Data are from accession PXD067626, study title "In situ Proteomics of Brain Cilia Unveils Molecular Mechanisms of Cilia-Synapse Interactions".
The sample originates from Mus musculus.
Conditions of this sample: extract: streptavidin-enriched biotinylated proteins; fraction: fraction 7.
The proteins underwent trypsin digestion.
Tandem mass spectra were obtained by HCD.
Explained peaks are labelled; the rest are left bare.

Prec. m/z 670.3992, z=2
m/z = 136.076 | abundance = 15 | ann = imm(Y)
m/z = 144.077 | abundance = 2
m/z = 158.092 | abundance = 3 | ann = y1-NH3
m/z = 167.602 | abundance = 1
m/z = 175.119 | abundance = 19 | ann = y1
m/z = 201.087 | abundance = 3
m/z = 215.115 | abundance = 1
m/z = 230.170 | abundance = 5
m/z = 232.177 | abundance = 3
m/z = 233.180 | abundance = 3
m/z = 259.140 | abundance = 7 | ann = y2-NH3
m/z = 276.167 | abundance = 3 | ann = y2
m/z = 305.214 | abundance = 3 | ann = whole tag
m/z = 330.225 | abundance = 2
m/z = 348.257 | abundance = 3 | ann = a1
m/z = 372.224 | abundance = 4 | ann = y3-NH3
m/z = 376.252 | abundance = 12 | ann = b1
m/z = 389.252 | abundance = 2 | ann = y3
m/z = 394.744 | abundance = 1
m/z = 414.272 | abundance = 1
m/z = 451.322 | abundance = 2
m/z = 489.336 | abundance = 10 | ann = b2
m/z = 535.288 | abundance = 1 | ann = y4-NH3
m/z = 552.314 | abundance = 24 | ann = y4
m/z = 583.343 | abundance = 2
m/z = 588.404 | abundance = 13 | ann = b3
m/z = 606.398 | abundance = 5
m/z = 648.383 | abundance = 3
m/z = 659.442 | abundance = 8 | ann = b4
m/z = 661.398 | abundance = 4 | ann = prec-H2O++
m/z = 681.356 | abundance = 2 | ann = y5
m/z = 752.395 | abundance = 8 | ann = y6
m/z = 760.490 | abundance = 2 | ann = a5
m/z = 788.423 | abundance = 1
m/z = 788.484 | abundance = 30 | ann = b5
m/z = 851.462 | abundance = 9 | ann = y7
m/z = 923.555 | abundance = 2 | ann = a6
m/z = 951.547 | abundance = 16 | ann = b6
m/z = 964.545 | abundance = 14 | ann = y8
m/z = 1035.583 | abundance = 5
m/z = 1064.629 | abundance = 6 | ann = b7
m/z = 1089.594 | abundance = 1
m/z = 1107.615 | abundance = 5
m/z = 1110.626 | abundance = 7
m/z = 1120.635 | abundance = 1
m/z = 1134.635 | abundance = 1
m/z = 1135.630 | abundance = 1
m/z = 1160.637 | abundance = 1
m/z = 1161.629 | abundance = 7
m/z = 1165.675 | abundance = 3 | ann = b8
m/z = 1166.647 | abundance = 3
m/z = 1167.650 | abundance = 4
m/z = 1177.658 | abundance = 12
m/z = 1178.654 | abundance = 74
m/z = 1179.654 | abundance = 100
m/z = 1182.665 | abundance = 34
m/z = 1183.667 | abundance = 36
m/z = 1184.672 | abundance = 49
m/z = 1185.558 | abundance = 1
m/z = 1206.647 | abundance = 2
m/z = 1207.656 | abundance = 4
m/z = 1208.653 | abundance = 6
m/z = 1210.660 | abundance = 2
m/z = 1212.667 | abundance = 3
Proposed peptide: [TMTpro]-ALVAEYLTR
Estimated confidence: confident, 99%
Could also be: none in contention
Modified residues: a TMTpro tag on the N-terminus; Chemical formula: C55[13C]7H103N13[15N]2O17; Matched intensity: 36%; Bonds covered: 8 of 8; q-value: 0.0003; Source protein: Dedicator of cytokinesis protein 9 (Dock9, Q8BIK4); Species: Mus musculus; Observed mass: 1338.784 Da; Specificity: one end was not made by the enzyme; Residues the ladder does not order: none